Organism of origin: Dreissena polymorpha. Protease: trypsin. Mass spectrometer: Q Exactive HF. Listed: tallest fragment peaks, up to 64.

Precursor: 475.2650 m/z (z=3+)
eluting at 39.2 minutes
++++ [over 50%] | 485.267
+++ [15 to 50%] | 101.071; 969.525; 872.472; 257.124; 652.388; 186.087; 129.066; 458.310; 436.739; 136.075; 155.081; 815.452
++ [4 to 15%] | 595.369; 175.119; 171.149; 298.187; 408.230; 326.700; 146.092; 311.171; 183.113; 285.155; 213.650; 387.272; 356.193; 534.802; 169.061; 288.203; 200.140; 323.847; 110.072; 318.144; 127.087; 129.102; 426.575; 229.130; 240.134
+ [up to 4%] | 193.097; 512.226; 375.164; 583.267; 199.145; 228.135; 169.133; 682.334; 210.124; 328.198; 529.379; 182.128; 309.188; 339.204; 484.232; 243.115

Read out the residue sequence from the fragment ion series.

A neutral mass of 1422.773 Da follows from the precursor at m/z 475.2650 with charge 3+.

y ions, from the C-terminus, starting at water plus a proton (19.018):
y1 175.119: +156.101 = R
y2 288.203: +113.084 = L/I
y3 387.272: +99.069 = V
y4 458.310: +71.038 = A
y5 595.369: +137.059 = H
y6 652.388: +57.019 = G
y7 815.452: +163.064 = Y
y8 872.472: +57.020 = G
y9 969.525: +97.053 = P
Step from the last y ion to MH+: 454.26 = an unread stretch

b ions, from the N-terminus, starting at a proton (1.007):
b 129.066: +128.059 = a gap that fits Q, or A + G (order open)
b 257.124: +128.058 = Q
b 356.193: +99.069 = V

From b 356.193, y 969.525 and the neutral mass: 99.07 = V

So far the sequence reads <128.059>QVVPGYGHAVLR, with masses in place of the unread parts. L is written for L/I.

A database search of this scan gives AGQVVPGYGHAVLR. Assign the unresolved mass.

AG weighs 128.059, for the gap of 128.059.
Peptide mass: 1422.773 Da (calculated).

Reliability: 99%
Ion assignments: [(101.071, "a2"), (110.072, "imm. H"), (127.087, "int. PG-CO"), (129.066, "b2"), (136.075, "imm. Y"), (155.081, "int. PG"), (171.149, "int. VV-CO"), (175.119, "y1"), (186.087, "int. GQ"), (199.145, "int. VV"), (200.140, "int. QV-CO"), (228.135, "int. QV"), (229.130, "a3"), (257.124, "b3"), (285.155, "int. GQV"), (288.203, "y2"), (298.187, "y5++"), (318.144, "int. PGY"), (326.700, "y6++"), (328.198, "a4"), (356.193, "b4"), (375.164, "int. PGYG"), (387.272, "y3"), (408.230, "y7++"), (436.739, "y8++"), (458.310, "y4"), (485.267, "y9++"), (512.226, "int. PGYGH"), (534.802, "y10++"), (595.369, "y5"), (652.388, "y6"), (815.452, "y7"), (872.472, "y8"), (969.525, "y9")]